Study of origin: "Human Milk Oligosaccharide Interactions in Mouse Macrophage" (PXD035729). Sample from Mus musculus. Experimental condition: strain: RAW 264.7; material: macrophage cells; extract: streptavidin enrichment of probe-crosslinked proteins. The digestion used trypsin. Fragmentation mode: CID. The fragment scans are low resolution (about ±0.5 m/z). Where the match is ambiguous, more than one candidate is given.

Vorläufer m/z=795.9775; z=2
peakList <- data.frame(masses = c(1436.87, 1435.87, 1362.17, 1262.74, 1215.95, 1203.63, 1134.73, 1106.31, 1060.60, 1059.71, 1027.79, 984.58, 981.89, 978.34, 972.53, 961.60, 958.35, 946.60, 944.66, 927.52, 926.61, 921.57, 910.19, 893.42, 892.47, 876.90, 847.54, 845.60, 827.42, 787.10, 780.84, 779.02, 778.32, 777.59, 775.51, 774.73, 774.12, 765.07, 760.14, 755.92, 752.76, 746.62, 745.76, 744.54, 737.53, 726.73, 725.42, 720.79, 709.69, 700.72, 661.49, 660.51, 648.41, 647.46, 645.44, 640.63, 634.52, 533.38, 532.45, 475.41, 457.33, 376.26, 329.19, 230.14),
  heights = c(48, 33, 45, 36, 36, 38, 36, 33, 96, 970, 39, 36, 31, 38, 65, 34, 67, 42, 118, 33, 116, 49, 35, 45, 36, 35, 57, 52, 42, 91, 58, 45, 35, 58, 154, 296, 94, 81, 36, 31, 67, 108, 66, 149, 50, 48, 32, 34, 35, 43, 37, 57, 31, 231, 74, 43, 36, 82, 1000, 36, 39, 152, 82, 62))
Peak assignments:
y_1 +K[TMT6plex]	376.26
y_2 +V	475.41
y_3 +G	532.45
y_4 +N[Deamidated]	647.46
y_5 +V	746.62
y_6 +T	847.54
y_7 +V	946.60
y_9 +ST	1134.73
y_10 +Q	1262.74
b_1 +[TMT6plex]-V	329.19
b_2 +Q	457.33
b_4 +ST	645.44
b_5 +V	744.54
b_6 +T	845.60
b_7 +V	944.66
b_8 +N[Deamidated]	1059.71
b_7-H2O	926.61
p-H2O++	787.10
y_3 isotope	533.38
y_4 isotope	648.41
b_8 isotope	1060.60
Likeliest peptide: [TMT6plex]-VQSTVTVN[Deamidated]GVK[TMT6plex] (0.99)
PTMs: a TMT 6/10/11-plex tag on the N-terminus, deamidation on N8 and a TMT 6/10/11-plex tag on K11 | Elemental formula: C64[13C]8H125N15[15N]2O22 | Intensity explained: 61% | Backbone bonds with an ion: 9 of 10 | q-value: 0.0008 | Protein: Transmembrane protein 176B (Tmem176b, Q9R1Q6) | Residues: 2-12 | Observed mass: 1589.940 Da | Order taken from the database: S3-T4